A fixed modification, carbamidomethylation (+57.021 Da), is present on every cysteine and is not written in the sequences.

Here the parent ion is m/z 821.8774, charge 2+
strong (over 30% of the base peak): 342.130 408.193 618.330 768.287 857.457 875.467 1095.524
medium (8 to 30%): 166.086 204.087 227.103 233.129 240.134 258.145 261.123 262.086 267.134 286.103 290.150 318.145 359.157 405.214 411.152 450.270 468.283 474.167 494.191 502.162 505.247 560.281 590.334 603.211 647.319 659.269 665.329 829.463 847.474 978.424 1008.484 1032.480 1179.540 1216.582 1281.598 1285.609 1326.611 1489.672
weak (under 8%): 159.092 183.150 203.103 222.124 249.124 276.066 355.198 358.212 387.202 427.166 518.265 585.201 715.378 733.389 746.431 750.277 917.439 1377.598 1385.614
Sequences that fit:
1. EKPYFPIPEDCTF (99%)
PTMs: only the fixed ones; Formula: C77H107N15O23S; Calculated mass: 1641.7385 Da; Precursor error: +1.1 ppm; Share of listed intensity explained: 54%; Backbone bonds with an ion: 8 of 12; Protein's organism: Mus musculus
Peak assignments: 768.29 y6; 342.13 internal-PED; 857.46 b7-H2O; 408.19 internal-PYF; 618.33 internal-PYFPI; 875.47 b7; 665.33 b5; 240.13 b2-H2O; 267.13 y2; 502.16 internal-PEDC; 603.21 internal-PEDCT; 647.32 b5-H2O; 166.09 y1; 505.25 internal-PYFP; 258.15 b2; 1216.58 b10; 847.47 a7; 978.42 y8; 750.28 y6-H2O; 249.12 y2-H2O; 518.27 b4; 715.38 internal-PYFPIP; 427.17 y3; 1385.61 y11; 355.20 b3; 358.21 internal-FPI

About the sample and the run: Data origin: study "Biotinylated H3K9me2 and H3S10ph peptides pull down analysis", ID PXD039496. This one is from Mus musculus. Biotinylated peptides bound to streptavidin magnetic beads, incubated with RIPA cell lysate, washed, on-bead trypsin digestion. Sample details: strain: EGFP-SSC cell line; material: spermatogonial stem cell lysate; time: 48 h differentiation co-culture; extract: biotin-streptavidin peptide pull-down, on-bead digest. The enzyme used for digestion was trypsin. MS/MS acquired on Orbitrap Fusion Lumos. Processing: isotope clusters collapsed and converted to charge 1; other peaks left as measured.